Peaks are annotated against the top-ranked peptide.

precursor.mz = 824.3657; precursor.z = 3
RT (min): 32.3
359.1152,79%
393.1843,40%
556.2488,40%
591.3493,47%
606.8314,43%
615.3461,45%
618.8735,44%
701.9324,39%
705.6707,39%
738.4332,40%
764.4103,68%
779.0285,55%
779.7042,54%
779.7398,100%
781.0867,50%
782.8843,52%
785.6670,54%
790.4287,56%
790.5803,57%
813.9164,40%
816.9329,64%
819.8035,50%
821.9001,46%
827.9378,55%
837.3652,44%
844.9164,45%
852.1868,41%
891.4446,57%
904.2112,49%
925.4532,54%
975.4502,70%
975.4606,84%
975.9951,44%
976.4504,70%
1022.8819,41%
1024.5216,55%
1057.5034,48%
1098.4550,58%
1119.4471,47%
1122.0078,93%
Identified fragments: [(821.9001, "y14++"), (975.4606, "y17++"), (359.1152, "b3"), (1098.4550, "b19++")]
Peptide candidates:
  DNEYGYSNRVVDLM(+15.99)AYMASKE: 0.35
  DNEYGYSNRVVDLMAYM(+15.99)ASKE: 0.25
  other: 0.40
Localization is not certain.
Precursor neutral mass: 2470.075 Da

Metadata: Sample source (organism): Mus musculus. Sample conditions: material: muscle; extract: endogenous peptide extract. Data were acquired on peptides that had not been treated with a protease. Mass spectrometer used: timsTOF HT.